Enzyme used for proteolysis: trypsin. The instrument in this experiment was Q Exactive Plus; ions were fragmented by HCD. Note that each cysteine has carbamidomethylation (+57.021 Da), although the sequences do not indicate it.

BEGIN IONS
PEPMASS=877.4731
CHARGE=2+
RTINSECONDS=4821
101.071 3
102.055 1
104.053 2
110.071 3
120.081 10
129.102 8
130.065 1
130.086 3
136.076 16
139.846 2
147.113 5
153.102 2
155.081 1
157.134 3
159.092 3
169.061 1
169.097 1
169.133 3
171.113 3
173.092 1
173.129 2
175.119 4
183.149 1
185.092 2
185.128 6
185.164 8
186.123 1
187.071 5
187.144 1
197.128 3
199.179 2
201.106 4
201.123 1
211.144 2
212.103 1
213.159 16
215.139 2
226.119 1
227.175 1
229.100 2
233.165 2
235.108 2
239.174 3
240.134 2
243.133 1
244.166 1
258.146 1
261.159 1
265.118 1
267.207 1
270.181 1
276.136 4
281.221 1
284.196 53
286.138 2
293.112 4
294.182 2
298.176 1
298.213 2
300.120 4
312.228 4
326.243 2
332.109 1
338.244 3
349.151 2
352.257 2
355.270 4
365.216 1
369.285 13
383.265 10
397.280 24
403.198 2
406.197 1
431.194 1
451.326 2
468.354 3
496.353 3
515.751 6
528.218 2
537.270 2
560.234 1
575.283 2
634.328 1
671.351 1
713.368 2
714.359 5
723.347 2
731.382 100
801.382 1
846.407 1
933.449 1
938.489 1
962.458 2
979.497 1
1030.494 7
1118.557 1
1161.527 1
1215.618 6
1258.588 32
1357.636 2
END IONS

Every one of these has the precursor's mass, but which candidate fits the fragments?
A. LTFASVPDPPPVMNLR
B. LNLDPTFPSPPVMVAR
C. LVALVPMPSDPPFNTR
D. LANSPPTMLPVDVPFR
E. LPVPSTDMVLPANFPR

LVALVPMPSDPPFNTR, candidate C.

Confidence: firm, 99%
Assignments: 104.053 imm(M), 120.081 imm(F), 157.134 int(AL-CO), 169.133 int(VP-CO), 171.113 int(VA), 175.119 y1, 185.092 int(PS), 185.128 int(AL), 185.164 a2, 197.128 int(VP), 201.106 int(PM-CO), 213.159 b2, 229.100 int(PM), 284.196 b3, 300.120 int(PSD), 369.285 a4, 383.265 int(VALV), 397.280 b4, 468.354 a5, 496.353 b5, 515.751 y9^2, 537.270 y4, 634.328 y5, 713.368 y6-H2O, 714.359 y6-NH3, 731.382 y6, 846.407 y7, 933.449 y8, 1030.494 y9, 1161.527 y10, 1258.588 y11